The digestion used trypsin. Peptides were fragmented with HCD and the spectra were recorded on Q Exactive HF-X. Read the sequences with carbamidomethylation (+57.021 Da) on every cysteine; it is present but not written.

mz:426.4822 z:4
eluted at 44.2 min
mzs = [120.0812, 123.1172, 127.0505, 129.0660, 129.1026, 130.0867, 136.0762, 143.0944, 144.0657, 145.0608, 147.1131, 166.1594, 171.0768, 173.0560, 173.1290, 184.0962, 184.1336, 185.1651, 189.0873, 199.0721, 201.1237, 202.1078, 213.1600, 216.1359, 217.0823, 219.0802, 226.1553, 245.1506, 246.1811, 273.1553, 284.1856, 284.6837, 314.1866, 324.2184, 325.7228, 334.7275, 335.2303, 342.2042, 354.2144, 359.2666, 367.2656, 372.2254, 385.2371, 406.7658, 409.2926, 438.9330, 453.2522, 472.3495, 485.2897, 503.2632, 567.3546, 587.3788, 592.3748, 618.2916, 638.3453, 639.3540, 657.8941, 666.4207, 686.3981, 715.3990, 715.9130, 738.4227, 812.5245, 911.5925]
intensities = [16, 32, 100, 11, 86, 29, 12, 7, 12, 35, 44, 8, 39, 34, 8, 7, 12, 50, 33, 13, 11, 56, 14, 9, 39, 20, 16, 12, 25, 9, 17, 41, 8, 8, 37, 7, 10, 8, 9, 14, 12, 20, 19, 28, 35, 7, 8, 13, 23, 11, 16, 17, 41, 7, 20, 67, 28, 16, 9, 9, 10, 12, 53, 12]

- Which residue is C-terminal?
  Lysine [K].

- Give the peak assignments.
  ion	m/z
y_1 +K	147.1131
y_2 +V	246.1811
y_3 +L	359.2666
y_4 +I	472.3495
y_5 +D	587.3788
y_7 +PK	812.5245
y_7++	406.7658
y_8 +V	911.5925
y_11++ +GSK	592.3748
y_12++ +M	657.8941
y_12+++	438.9330
b_2 +GD	173.0560
y_1-H2O	129.1026
y_1-NH3	130.0867
a_2	145.0608
internal GSK	273.1553
internal DIL	342.2042
internal GSKV	372.2254
internal PKDIL	567.3546
internal PKDILV	666.4207

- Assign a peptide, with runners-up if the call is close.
  #1 GDTDMGSKVPKDILVK (confidence 99%)

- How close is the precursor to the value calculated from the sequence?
  The error is +1.5 ppm relative to the theoretical m/z of 426.4816.

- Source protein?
  Manganese stabilising protein (PsbO, D8LG03), residues 302 to 317.

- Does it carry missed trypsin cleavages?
  Missed cleavage count: 2; located after K8 and K11.

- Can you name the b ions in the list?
  b2.